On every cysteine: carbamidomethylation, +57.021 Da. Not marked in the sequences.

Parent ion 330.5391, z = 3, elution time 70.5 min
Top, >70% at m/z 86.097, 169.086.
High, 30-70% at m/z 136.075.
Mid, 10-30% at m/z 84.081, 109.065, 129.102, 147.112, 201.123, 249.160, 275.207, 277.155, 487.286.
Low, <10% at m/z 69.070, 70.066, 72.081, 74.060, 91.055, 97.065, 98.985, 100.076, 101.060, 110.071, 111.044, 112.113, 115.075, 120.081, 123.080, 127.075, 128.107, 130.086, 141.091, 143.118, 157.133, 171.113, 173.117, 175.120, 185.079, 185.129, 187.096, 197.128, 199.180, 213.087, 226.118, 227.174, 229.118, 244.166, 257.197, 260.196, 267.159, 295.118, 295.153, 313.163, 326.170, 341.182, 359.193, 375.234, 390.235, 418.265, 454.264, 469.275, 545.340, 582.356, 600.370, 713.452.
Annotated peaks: 147.112 y1, 74.060 y1++, 275.207 y2, 487.286 y4, 713.452 y6, 277.155 b2, 390.235 b3, 600.370 b5, 129.102 y1-H2O, 130.086 y1-NH3, 257.197 y2-H2O, 469.275 y4-H2O, 582.356 b5-H2O, 249.160 a2, 199.180 internal LL-CO, 213.087 internal PD, 227.174 internal LL, 326.170 internal LPD, 341.182 internal PDK, 454.264 internal LPDK, 70.066 Imm-P, 84.081 Imm-K-NH3, 86.097 Imm-L/I, 136.075 Imm-Y
Peptide call: IYLLPDKK
Match probability: 99%
Also possible: none
Chemical formula: C48H80N10O12; Theoretical neutral mass: 988.5957 Da; Precursor mass error: -0.2 ppm; Matched intensity: 54%; Cleavages seen: 6 of 7; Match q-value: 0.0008; Source protein: Synaptotagmin-7 (Syt7, Q9R0N7); Taxon: Mus musculus; Observed mass: 988.595 Da

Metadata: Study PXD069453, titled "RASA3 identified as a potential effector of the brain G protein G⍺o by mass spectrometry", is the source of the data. The sample originates from Mus musculus. Sample conditions: material: whole brain lysate immunoprecipitate; treatment: anti-Gαo IP, GDP; dose: 100 µM nucleotide; extract: gel plug in-gel tryptic digest. The digestion used trypsin. Note that the instrument was Q Exactive Plus.